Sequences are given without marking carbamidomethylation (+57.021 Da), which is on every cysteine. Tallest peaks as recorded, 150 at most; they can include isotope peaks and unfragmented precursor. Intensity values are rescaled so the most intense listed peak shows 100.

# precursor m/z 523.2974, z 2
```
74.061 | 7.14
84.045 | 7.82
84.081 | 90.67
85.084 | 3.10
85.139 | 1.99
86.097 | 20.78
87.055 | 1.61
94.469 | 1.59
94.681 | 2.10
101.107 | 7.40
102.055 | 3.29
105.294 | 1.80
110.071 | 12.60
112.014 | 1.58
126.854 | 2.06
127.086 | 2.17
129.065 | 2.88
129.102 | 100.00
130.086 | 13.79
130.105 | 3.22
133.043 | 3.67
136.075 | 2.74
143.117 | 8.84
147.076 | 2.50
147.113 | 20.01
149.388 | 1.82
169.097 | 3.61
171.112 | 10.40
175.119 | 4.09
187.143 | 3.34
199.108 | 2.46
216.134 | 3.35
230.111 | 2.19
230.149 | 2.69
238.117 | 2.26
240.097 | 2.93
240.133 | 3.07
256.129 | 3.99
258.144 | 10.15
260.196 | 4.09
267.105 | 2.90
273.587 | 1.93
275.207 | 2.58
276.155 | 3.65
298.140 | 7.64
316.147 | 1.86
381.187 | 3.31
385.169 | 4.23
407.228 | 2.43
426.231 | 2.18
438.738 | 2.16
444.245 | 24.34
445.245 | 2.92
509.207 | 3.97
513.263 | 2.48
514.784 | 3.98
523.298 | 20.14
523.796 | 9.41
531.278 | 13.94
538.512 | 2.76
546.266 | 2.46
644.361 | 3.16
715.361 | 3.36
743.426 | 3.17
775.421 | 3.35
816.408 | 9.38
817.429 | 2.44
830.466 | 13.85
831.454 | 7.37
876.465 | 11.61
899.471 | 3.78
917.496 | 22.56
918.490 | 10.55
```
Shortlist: {"KSSVLSPAEK": "99%"}
Modified residues: none; Monoisotopic mass: 1044.5815 Da; Error: -1.2 ppm; Matched intensity: 72%; Cleavages seen: 8 of 9; From protein: SPG7 (MEDL_35128, A0A8S3SYF0); Neutral mass: 1044.580 Da
What each peak is: 129.102 y1-H2O, 84.081 imm K-NH3, 444.245 y4, 917.496 y9, 86.097 imm L/I, 523.298 prec++, 147.113 y1, 531.278 y5, 830.466 y8, 130.086 y1-NH3, 258.144 y2-H2O, 523.796 prec++ isotope, 84.045 imm E-H2O, 298.140 int(PAE), 101.107 a1, 385.169 int(SPAE), 256.129 int(SPA), 514.784 prec-NH3++, 899.471 b9, 276.155 y2, 216.134 b2, 102.055 imm E, 130.105 y1-H2O isotope, 743.426 y7, 644.361 y6, 85.084 imm K-NH3 isotope, 445.245 y4 isotope, 513.263 y5-H2O, 199.108 b2-NH3, 407.228 y8-NH3++, 238.117 int(SPA-H2O), 426.231 y4-H2O

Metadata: In terms of species, the sample is from Mytilus edulis. Recorded for this sample: material: digestive gland mitochondria; extract: phosphoprotein enrichment; treatment: hypoxia-reoxygenation (10 min anoxia, 15 min reoxygenation). Protease for the digest: trypsin. Tandem mass spectra were obtained on Q Exactive.